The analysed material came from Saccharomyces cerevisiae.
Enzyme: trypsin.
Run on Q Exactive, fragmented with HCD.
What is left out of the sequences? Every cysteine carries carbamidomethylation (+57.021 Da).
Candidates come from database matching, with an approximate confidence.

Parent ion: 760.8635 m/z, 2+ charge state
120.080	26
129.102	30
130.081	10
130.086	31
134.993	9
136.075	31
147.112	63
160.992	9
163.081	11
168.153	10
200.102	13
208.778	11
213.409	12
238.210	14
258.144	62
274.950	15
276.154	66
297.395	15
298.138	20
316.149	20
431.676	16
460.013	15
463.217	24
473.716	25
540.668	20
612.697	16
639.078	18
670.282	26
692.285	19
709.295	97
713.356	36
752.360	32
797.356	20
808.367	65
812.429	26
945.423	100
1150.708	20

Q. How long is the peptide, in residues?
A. Peptide length = 14 residues.

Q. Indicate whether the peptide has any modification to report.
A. No.

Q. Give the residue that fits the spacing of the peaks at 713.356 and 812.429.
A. The peaks are 99.073 apart, matching valine (V) with residue mass 99.068.

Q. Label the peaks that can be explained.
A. y1 = 147.112, y2 = 276.154, y7 = 709.295, y8 = 808.367, y9 = 945.423, b3 = 316.149, b4 = 463.217, b6 = 713.356, b7 = 812.429, y1-H2O = 129.102, y1-NH3 = 130.086, y2-H2O = 258.144, b3-H2O = 298.138, F immonium = 120.080

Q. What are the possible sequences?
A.
- LSDFLHVSSGSDEK 99%